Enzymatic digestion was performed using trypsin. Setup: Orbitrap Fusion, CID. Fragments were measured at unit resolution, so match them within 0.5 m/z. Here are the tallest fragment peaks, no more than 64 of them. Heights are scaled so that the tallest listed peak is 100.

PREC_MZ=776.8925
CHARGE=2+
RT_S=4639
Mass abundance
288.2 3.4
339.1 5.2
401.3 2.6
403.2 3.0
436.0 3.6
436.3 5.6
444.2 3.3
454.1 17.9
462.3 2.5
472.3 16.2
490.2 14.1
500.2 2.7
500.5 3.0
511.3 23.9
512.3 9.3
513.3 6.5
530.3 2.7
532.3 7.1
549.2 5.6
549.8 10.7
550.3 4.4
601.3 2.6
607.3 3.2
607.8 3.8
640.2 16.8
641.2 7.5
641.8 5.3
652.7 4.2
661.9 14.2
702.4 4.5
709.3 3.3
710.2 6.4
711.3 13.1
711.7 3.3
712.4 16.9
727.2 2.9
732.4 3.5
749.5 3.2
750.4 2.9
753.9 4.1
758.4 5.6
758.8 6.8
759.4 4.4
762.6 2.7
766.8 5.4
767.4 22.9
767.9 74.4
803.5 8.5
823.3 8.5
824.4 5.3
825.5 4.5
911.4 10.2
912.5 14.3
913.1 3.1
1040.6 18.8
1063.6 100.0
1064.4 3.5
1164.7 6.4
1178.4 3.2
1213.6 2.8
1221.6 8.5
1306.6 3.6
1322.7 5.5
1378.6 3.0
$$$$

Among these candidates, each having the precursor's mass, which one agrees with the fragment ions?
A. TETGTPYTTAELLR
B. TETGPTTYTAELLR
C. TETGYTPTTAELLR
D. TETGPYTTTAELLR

TETGTPYTTAELLR, listed as A. The b and y ions that match come to 15 for A, 10 for B, 12 for C and 12 for D.

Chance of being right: 99%
Identified fragments:
* 288.2 = y2
* 401.3 = y3
* 462.3 = a5
* 472.3 = b5-H2O
* 490.2 = b5
* 530.3 = y4
* 532.3 = y9++
* 601.3 = y5
* 661.9 = y12++
* 702.4 = y6
* 732.4 = b7-H2O
* 767.9 = parent-H2O++
* 803.5 = y7
* 1063.6 = y9
* 1064.4 = y9 isotope
* 1164.7 = y10
* 1221.6 = y11
* 1322.7 = y12
* 1378.6 = b13